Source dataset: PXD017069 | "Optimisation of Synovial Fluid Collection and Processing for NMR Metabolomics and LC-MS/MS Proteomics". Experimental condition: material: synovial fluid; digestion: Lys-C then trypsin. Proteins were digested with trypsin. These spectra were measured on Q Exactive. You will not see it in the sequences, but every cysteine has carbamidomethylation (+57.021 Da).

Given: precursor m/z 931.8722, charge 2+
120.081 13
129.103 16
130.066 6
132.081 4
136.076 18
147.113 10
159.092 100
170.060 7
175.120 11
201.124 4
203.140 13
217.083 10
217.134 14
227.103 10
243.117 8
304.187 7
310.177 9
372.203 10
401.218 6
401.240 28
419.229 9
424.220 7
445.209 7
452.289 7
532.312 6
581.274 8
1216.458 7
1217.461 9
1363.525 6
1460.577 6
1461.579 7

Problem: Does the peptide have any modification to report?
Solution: Negative.

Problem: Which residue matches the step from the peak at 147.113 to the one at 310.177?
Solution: The gap comes to 163.064. The residue that fits is tyrosine (Y), residue mass 163.063.

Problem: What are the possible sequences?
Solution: TDWPFCSDEDWNYK
P(correct): 99%

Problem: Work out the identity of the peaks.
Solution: 120.081 imm. F, 129.103 y1-H2O, 136.076 imm. Y, 147.113 y1, 159.092 imm. W, 217.083 b2, 310.177 y2, 424.220 y3, 1216.458 y9, 1217.461 y9 isotope, 1363.525 y10, 1460.577 y11, 1461.579 y11 isotope

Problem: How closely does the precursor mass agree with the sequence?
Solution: Expected m/z 931.8700; deviation +2.4 ppm.